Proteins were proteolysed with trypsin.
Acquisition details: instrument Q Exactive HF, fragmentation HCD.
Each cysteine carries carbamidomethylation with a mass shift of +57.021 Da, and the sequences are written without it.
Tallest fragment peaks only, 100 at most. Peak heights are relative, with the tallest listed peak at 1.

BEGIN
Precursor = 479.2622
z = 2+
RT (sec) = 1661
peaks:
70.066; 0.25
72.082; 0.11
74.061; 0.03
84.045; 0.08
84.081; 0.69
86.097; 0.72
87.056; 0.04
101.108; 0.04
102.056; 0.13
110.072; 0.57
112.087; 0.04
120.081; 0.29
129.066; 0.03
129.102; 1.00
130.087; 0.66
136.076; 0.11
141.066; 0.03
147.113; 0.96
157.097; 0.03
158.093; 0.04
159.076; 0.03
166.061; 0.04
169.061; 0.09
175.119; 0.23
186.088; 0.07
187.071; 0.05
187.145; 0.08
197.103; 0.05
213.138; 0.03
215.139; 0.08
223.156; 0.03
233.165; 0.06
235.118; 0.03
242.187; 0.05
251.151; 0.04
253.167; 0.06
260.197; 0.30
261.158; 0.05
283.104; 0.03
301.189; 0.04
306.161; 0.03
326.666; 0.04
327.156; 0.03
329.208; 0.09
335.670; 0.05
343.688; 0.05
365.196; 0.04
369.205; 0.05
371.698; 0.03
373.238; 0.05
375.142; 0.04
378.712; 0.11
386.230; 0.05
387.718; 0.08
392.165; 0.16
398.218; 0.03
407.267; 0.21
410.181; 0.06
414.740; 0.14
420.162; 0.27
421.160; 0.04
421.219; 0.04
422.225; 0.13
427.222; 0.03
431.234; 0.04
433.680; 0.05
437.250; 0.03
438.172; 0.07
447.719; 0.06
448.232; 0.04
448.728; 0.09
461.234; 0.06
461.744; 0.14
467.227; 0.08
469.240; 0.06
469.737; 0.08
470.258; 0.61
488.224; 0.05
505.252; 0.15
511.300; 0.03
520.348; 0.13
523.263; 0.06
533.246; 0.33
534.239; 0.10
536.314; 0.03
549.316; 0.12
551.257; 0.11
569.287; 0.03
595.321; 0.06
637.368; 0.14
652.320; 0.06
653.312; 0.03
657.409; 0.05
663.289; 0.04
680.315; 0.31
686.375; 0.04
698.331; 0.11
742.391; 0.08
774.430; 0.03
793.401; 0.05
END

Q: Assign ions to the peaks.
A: 147.113 y1 +K | 260.197 y2 +L | 407.267 y3 +F | 520.348 y4 +L | 657.409 y5 +H | 329.208 y5^2 | 386.230 y6^2 +N | 414.740 y7^2 +G | 187.071 b2 +EG | 438.172 b4 +NH | 551.257 b5 +L | 698.331 b6 +F | 129.102 y1-H2O | 130.087 y1-NH3 | 242.187 y2-H2O | 169.061 b2-H2O | 283.104 b3-H2O | 420.162 b4-H2O | 533.246 b5-H2O | 534.239 b5-NH3 | 680.315 b6-H2O | 793.401 b7-H2O | 102.056 a1 | 159.076 a2 | 410.181 a4 | 523.263 a5 | 470.258 parent-H2O^2 | 223.156 int HL-CO | 233.165 int LF-CO | 251.151 int HL | 261.158 int LF | 365.196 int NHL | 398.218 int HLF | 511.300 int HLFL | 84.045 imm E-H2O | 84.081 imm K-NH3 | 86.097 imm L/I | 87.056 imm N | 101.108 imm K | 110.072 imm H | 120.081 imm F

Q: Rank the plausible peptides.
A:
* EGNHLFLK: confident

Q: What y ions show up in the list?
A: y1, y2, y3, y4, y5, y6 and y7.